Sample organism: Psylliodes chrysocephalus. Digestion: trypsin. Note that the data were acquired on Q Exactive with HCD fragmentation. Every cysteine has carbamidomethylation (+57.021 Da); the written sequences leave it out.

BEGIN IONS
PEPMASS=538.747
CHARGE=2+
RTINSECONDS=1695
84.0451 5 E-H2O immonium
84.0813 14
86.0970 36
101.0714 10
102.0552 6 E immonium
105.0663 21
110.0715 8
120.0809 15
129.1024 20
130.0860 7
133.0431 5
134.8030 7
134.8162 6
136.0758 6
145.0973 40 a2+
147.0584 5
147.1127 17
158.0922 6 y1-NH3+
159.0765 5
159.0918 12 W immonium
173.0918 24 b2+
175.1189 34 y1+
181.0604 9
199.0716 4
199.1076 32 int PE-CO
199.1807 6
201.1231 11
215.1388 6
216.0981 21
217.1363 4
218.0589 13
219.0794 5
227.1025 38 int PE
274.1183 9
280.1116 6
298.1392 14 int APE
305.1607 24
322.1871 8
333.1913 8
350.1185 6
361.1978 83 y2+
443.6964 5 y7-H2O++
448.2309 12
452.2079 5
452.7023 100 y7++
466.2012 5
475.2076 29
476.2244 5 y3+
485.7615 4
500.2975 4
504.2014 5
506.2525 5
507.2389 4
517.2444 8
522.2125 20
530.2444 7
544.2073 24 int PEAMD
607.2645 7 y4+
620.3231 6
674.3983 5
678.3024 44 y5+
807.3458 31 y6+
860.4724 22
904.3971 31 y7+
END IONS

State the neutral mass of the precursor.
Neutral mass: 1075.479 Da; formula: (m/z − 1.00728) × 2.

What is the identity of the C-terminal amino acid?
Arginine (R)

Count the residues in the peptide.
Residue count: 9.

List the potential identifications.
TAPEAMDWR
Probability: 99%

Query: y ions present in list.
y1, y2, y3, y4, y5, y6 and y7.

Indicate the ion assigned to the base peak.
The peak at m/z 452.7023 comes from y7++, that is, the last 7 residues (PEAMDWR), charge 2+.

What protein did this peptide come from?
Uncharacterized protein (PSYICH_LOCUS3251, A0A9P0GA38), residues 122 to 130; it is shared, with other genes numbering 1.

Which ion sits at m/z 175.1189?
m/z 175.1189 is due to y1+, that is, the last residue (R), charge 1+.